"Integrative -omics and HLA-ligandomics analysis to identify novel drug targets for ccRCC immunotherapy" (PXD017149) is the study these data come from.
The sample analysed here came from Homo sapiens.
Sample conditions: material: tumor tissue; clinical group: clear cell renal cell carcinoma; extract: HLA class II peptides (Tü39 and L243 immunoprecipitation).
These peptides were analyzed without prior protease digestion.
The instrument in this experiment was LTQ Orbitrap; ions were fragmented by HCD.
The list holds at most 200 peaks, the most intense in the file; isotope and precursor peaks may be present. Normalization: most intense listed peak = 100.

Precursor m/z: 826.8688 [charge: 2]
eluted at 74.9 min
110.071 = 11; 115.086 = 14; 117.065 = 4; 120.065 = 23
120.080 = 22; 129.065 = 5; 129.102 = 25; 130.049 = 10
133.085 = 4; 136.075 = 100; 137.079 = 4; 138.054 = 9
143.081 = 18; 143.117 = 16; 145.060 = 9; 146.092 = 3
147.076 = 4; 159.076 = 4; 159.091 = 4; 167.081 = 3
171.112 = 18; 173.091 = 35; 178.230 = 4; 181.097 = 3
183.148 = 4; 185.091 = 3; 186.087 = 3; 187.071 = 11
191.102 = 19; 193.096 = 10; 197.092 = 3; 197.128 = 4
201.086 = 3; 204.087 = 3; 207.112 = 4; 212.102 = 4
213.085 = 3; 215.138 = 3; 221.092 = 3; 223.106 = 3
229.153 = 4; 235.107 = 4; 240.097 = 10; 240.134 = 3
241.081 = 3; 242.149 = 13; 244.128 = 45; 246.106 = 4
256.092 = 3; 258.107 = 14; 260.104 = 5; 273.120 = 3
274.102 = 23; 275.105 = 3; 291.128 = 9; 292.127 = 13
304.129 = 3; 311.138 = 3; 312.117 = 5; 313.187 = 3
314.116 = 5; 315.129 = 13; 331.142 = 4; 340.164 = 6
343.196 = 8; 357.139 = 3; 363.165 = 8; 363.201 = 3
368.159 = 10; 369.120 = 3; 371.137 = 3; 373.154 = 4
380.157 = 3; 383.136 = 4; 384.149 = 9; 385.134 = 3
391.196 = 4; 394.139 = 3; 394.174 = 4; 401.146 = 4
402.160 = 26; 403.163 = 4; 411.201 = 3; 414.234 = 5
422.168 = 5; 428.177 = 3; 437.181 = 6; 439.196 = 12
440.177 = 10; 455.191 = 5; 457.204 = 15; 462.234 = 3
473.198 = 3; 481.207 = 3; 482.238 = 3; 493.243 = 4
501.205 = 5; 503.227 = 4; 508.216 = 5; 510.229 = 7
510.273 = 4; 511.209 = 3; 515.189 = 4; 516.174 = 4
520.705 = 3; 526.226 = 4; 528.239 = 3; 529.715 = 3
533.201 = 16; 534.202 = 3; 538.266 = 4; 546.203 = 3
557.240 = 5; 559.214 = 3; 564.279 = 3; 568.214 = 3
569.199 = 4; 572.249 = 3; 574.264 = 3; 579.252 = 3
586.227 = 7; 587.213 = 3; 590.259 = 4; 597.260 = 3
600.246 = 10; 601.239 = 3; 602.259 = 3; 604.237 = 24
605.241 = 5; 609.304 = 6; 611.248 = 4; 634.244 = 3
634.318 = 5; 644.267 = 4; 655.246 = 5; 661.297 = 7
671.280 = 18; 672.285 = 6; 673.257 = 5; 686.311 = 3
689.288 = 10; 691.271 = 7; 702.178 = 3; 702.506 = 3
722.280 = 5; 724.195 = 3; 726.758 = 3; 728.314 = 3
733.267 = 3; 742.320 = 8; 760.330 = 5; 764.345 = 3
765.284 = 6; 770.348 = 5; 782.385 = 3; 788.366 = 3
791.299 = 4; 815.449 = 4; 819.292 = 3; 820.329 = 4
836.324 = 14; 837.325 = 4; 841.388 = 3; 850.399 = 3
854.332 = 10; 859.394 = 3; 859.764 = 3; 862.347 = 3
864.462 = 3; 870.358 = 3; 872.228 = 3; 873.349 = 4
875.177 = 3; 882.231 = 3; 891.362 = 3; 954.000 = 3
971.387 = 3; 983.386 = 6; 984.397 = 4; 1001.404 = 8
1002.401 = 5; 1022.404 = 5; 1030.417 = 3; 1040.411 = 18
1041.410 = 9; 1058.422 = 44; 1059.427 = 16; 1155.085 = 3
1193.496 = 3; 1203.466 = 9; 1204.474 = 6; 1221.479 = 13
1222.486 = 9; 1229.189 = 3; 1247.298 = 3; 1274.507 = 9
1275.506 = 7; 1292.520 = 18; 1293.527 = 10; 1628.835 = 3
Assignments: internal-AA-CO at 115.086, a2 at 117.065, y1 at 120.065, imm F at 120.080, imm Y at 136.075, imm Y isotope at 137.079, internal-AA at 143.081, internal-AV-CO at 143.117, b2 at 145.060, internal-AS at 159.076, internal-AV at 171.112, y2-H2O at 173.091, internal-GE at 187.071, y2 at 191.102, internal-GY-CO at 193.096, internal-YA-CO at 207.112, internal-GY at 221.092, internal-YA at 235.107, internal-EQ-H2O at 240.097, internal-AVA at 242.149, y3-H2O at 244.128, a3 at 246.106, b3-H2O at 256.092, internal-EQ at 258.107, internal-QM at 260.104, b3 at 274.102, b3 isotope at 275.105, internal-GYA at 292.127, internal-YF at 311.138, internal-AVAA at 313.187, internal-GEQ at 315.129, internal-QMA at 331.142, y4-H2O at 343.196, internal-YFG at 368.159, b4-H2O at 384.149, b4-NH3 at 385.134, internal-GYAV at 391.196, b4 at 402.160, b4 isotope at 403.163, y5-H2O at 414.234, internal-FGYA at 439.196, internal-SYFG at 455.191, b5-H2O at 515.189, b5-NH3 at 516.174, b5 at 533.201, b5 isotope at 534.202, b6-H2O at 586.227, b6-NH3 at 587.213, b6 at 604.237, b6 isotope at 605.241, y7-H2O at 634.318, b7-H2O at 673.257, b7 at 691.271, b8-H2O at 836.324, b8-H2O isotope at 837.325, b8 at 854.332, b9-H2O at 983.386, b9-H2O isotope at 984.397, b9 at 1001.404, b9 isotope at 1002.401, b10-H2O at 1040.411, b10-H2O isotope at 1041.410, b10 at 1058.422, b10 isotope at 1059.427, a11 at 1193.496, b11-H2O at 1203.466, b11-H2O isotope at 1204.474, b11 at 1221.479, b11 isotope at 1222.486, b12-H2O at 1274.507, b12-H2O isotope at 1275.506, b12 at 1292.520, b12 isotope at 1293.527
Possible peptides:
#1 SGEQMASYFGYAVAAT | 99%
Mods: none; Calculated monoisotopic mass: 1651.7188 Da; Matched intensity: 61%; Bond coverage: 13 of 15; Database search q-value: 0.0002